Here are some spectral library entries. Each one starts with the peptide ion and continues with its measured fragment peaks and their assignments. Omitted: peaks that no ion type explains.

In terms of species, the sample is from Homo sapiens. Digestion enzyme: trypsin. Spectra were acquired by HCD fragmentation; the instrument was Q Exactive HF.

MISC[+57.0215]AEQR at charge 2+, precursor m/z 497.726
• 86.097; 0.210 (imm L/I)
• 104.053; 0.427 (imm M)
• 112.087; 0.025 (imm R-NH3)
• 158.092; 0.023 (y1-NH3+)
• 175.118; 0.248 (y1+)
• 201.123; 0.041 (internal IS)
• 217.136; 1.000 (a2+)
• 245.131; 0.158 (b2+)
• 332.160; 0.040 (b3+)
• 663.286; 0.172 (y5+)
• 732.307; 0.024 (y6-H2O+)
• 733.297; 0.017 (y6-NH3+)
• 750.318; 0.733 (y6+)
• 863.400; 0.129 (y7+)
Reliability: 0.99

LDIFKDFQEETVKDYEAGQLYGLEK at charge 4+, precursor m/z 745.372
• 229.118; 0.446 (b2+)
• 233.164; 0.127 (internal IF-CO)
• 244.128; 0.089 (internal KD)
• 257.124; 0.112 (internal AGQ)
• 258.145; 0.268 (y2-H2O+)
• 261.157; 0.126 (internal IF)
• 276.156; 0.154 (y2+)
• 334.176; 0.156 (internal LYG)
• 342.203; 0.194 (b3+)
• 389.238; 0.105 (y3+)
• 416.732; 0.091 (y7-H2O++)
• 446.261; 0.590 (y4+)
• 463.219; 0.091 (internal YGLE)
• 536.239; 0.109 (internal KDYE)
• 609.324; 1.000 (y5+)
• 722.408; 0.648 (y6+)
• 833.445; 0.135 (y7-NH3+)
• 850.470; 0.134 (y7+)
• 854.925; 0.097 (b14++)
• 879.457; 0.097 (b7+)
• 907.490; 0.321 (y8+)
• 978.521; 0.220 (y9+)
• 1000.976; 0.091 (b16++)
• 1007.523; 0.111 (b8+)
• 1385.656; 0.133 (y12+)
Reliability: 0.99

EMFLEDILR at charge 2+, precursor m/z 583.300
• 86.097; 0.972 (imm L/I)
• 102.055; 0.073 (a1+)
• 104.053; 0.037 (imm M)
• 120.081; 1.000 (imm F)
• 175.119; 0.254 (y1+)
• 199.180; 0.142 (internal IL-CO)
• 227.175; 0.037 (internal IL)
• 233.095; 0.386 (a2+)
• 233.164; 0.185 (internal FL-CO)
• 243.081; 0.063 (b2-H2O+)
• 243.134; 0.051 (internal LE)
• 261.090; 0.222 (b2+)
• 261.160; 0.069 (internal FL)
• 271.176; 0.049 (y2-NH3+)
• 288.204; 0.087 (y2+)
• 358.162; 0.057 (internal LED)
• 390.148; 0.092 (b3-H2O+)
• 401.287; 0.236 (y3+)
• 516.314; 0.312 (y4+)
• 627.340; 0.045 (y5-H2O+)
• 645.356; 0.523 (y5+)
• 758.440; 0.425 (y6+)
• 905.507; 0.410 (y7+)
Reliability: 0.99

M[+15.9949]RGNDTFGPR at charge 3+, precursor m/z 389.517
• 112.087; 0.207 (imm R-NH3)
• 120.081; 1.000 (imm F)
• 157.108; 0.277 (y1-H2O+)
• 158.092; 0.132 (y1-NH3+)
• 175.118; 0.941 (y1+)
• 255.144; 0.152 (y2-NH3+)
• 272.171; 0.885 (y2+)
• 312.166; 0.120 (y3-NH3+)
• 329.191; 0.545 (y3+)
• 475.210; 0.114 (b4+)
• 476.263; 0.349 (y4+)
• 526.238; 0.161 (b5-CH4SO+)
• 590.234; 0.129 (b5+)
Reliability: 0.99

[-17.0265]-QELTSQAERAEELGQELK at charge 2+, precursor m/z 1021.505
• 147.113; 0.701 (y1+)
• 186.088; 0.246 (internal GQ)
• 215.139; 0.097 (internal LT)
• 242.187; 0.125 (y2-H2O+)
• 258.109; 0.125 (internal QE)
• 260.197; 1.000 (y2+)
• 315.130; 0.273 (internal GQE)
• 354.166; 0.207 (b3+)
• 371.230; 0.393 (y3-H2O+)
• 389.240; 0.265 (y3+)
• 428.216; 0.133 (internal ELGQ)
• 437.202; 0.153 (b4-H2O+)
• 455.215; 0.478 (b4+)
• 517.299; 0.094 (y4+)
• 524.236; 0.175 (b5-H2O+)
• 574.320; 0.567 (y5+)
• 678.307; 0.095 (b12++)
• 687.407; 0.330 (y6+)
• 741.342; 0.139 (b7+)
• 816.447; 0.196 (y7+)
• 891.912; 0.121 (b16++)
• 1012.505; 0.225 (precursor-H2O++)
• 1013.001; 0.435 (precursor-NH3++)
• 1026.489; 0.154 (b9+)
• 1097.524; 0.144 (b10+)
• 1172.624; 0.101 (y10+)
• 1226.567; 0.369 (b11+)
• 1355.613; 0.790 (b12+)
• 1372.700; 0.118 (y12+)
• 1468.694; 0.491 (b13+)
• 1525.716; 0.328 (b14+)
• 1625.785; 0.148 (a15+)
• 1653.771; 0.328 (b15+)
• 1754.823; 0.191 (a16+)
• 1782.818; 0.705 (b16+)
• 1895.909; 0.213 (b17+)
Reliability: 0.99